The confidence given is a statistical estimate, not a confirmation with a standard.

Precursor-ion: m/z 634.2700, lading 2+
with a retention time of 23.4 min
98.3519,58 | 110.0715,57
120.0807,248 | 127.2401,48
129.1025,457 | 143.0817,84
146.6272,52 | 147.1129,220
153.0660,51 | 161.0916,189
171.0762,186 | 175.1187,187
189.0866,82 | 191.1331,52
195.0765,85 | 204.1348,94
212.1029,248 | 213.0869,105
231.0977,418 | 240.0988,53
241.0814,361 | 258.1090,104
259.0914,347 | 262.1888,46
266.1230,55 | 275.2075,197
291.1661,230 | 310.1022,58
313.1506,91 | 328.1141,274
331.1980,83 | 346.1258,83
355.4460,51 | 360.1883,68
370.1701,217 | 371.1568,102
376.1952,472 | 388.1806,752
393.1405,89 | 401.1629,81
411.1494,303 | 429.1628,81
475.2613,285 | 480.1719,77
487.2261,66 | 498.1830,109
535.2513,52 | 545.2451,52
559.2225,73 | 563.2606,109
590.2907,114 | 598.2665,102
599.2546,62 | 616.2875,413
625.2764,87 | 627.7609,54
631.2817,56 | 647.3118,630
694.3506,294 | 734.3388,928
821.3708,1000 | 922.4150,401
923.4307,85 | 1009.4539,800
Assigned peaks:
175.1187  y(1) +R
376.1952  y(3) +SN
475.2613  y(4) +V
590.2907  y(5) +N[Deamidated]
647.3118  y(6) +G
734.3388  y(7) +S
821.3708  y(8) +S
922.4150  y(9) +T
1009.4539  y(10) +S
259.0914  b(2) +EE
346.1258  b(3) +S
241.0814  b(2)-H2O
328.1141  b(3)-H2O
429.1628  b(4)-H2O
231.0977  a(2)
625.2764  precursor-H2O++
161.0916  internal ST-CO
171.0762  internal ST-H2O
189.0866  internal ST
Possible peptides:
  EESTSSGN[Deamidated]VSNR, probability 90%
Elemental formula: C47H78N16O25
Theoretical neutral mass: 1266.5324 Da
Explained intensity: 53%
Bond coverage: 9 of 11
Protein match: Transcription elongation factor A protein 1 (TCEA1, P23193)
Position in protein: 105-116
Organism: Homo sapiens

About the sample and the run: Source species: Homo sapiens. Recorded for this sample: material: glioblastoma cell line cells. Acquired with HCD fragmentation.